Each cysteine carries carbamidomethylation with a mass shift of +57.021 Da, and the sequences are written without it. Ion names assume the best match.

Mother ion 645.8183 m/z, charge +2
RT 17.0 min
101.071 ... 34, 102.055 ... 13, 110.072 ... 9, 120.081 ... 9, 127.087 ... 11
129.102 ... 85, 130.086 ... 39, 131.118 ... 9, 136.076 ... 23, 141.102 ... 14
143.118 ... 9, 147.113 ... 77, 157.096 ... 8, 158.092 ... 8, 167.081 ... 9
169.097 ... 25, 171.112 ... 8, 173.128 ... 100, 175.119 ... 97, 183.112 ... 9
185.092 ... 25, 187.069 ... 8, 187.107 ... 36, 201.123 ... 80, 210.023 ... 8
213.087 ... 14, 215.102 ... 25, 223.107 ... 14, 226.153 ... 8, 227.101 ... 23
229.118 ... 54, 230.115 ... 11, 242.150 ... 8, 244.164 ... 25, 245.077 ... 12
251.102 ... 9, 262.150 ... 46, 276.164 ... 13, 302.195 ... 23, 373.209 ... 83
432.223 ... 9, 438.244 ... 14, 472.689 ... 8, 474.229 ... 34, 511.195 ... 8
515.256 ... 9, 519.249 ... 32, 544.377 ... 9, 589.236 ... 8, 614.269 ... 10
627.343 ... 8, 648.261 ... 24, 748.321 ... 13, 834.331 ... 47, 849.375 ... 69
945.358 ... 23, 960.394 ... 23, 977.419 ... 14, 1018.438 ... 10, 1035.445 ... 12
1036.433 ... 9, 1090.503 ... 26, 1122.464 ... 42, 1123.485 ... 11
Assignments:
  175.119 y1 +R
  276.164 y2 +T
  519.249 y4 +NE
  748.321 y6 +ND
  849.375 y7 +T
  977.419 y8 +Q
  1090.503 y9 +I
  201.123 b2 +SI
  158.092 y1-NH3
  960.394 y8-NH3
  183.112 b2-H2O
  173.128 a2
  101.071 Imm-Q
  102.055 Imm-E
Call: SIIQTNDNETR 0.99
Cleavages seen: 7 of 10
Protein: Phosphoacetylglucosamine mutase (PTTT1_LOCUS31593, A0A8J9SCC2)
Position in protein: 550-560
Species: Phaeodactylum tricornutum
Residues the ladder does not order: S1-I2, N6-D7, N8-E9

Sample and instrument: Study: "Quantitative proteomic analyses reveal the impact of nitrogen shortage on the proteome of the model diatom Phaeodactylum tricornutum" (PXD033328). Taxonomy: Phaeodactylum tricornutum. 20 µg protein stacked in NuPAGE gel, in-gel trypsin digestion, tip-based strong cation exchange into 4 fractions, C18 desalting; nanoLC (Reprosil C18, 140 min gradient) on Q Exactive HF, data-dependent MS/MS. Experimental condition: strain: Pt1 CCMP2561; material: cells; time: 7 days. The enzyme used for digestion was trypsin. The instrument in this experiment was Q Exactive HF; ions were fragmented by HCD.